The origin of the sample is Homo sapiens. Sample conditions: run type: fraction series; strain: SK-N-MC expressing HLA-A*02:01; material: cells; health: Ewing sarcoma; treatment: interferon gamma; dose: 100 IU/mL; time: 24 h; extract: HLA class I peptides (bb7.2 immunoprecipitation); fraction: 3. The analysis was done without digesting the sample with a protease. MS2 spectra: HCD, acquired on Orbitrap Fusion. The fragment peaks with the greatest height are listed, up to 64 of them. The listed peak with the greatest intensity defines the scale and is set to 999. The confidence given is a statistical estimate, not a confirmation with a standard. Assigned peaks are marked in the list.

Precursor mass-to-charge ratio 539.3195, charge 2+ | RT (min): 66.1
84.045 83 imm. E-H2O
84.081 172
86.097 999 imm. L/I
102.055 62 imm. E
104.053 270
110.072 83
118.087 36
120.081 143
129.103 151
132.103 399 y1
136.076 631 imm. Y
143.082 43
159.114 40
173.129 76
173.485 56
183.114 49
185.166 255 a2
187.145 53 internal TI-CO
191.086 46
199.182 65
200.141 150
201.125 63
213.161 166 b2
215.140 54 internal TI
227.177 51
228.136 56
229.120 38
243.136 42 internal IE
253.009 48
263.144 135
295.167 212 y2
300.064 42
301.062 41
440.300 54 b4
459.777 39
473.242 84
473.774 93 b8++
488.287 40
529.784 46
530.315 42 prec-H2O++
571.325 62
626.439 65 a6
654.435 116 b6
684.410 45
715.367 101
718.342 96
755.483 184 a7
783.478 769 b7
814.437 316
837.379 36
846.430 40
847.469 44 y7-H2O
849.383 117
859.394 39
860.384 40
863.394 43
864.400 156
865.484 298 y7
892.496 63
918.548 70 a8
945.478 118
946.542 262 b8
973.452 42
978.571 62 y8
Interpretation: VLARTIEYL, likely, 70%; VLSDRLVYL, unlikely, 25%
Neutral mass: 1076.624 Da